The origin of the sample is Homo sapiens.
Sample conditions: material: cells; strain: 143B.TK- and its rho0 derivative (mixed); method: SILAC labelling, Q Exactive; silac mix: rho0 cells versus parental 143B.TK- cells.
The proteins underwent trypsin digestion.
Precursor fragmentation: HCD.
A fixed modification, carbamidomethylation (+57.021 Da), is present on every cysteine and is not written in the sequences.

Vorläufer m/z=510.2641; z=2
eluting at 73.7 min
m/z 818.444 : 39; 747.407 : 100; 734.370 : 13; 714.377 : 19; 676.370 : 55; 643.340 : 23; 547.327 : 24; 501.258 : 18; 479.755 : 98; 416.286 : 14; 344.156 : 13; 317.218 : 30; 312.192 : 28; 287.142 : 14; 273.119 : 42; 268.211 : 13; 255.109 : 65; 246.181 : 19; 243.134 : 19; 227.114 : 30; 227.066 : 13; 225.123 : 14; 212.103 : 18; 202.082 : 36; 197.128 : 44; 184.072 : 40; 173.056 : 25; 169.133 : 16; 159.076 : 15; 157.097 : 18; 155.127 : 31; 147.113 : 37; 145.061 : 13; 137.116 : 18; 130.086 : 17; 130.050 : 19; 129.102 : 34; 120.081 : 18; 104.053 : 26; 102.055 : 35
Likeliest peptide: [+43.0058]-GTAAEMVAVK
Match confidence: 0.99
PTMs: carbamylation on the N-terminus
Formula: C42H74N12O15S
Precursor mass error: +1.9 ppm
Matched intensity: 55%
From protein: Sec1 family domain-containing protein 1 (SCFD1, Q8WVM8)
Residues: 215-224
Protein's organism: Homo sapiens
Observed mass: 1018.514 Da
Order not shown by the fragments: G1-T2
Identified fragments: y7 = 747.407; b3-18 = 255.109; y6 = 676.370; b3 = 273.119; b2-18 = 184.072; y8 = 818.444; y1 = 147.113; b2 = 202.082; immonium E = 102.055; y1-18 = 129.102; y3 = 317.218; immonium M = 104.053; y5 = 547.327; y2 = 246.181; prec-18^2 = 501.258; y1-17 = 130.086; y4 = 416.286; b4 = 344.156